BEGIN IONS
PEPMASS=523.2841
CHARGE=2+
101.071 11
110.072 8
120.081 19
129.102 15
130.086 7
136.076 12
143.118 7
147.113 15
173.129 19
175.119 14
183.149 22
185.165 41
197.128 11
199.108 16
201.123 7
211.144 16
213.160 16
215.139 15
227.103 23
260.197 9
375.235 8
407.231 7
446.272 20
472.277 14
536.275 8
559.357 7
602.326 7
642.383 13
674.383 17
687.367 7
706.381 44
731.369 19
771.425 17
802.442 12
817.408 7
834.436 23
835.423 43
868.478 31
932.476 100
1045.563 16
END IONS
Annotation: 147.113: y1 | 260.197: y2 | 407.231: y3 | 536.275: y4 | 706.381: y6 | 835.423: y7 | 932.476: y8 | 211.144: b2 | 129.102: y1-H2O | 130.086: y1-NH3 | 472.277: y4-CH4SO | 642.383: y6-CH4SO | 771.425: y7-CH4SO | 817.408: y7-H2O | 868.478: y8-CH4SO | 183.149: a2 | 1045.563: precursor
Peptide matches: {"LPEGLEM(+15.99)LK": "99%"}
Modifications: oxidation on M7
Chemical formula: C46H80N10O15S
Mass error: +1.1 ppm
Explained intensity: 53%
Bond coverage: 7 of 8
Precursor neutral mass: 1044.554 Da
Stretches of unproven order: G4-L5

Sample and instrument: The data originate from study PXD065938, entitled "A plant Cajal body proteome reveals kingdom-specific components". The sample originates from Nicotiana benthamiana. Sample details: material: leaf; extract: streptavidin-enriched biotinylated proteins; treatment: biotin labelling; method: Q Exactive HF, top7; pooled peak list. Peptides were generated by digestion with trypsin. Multiply charged fragments may be listed at their singly charged m/z, since the data were charge-deconvoluted.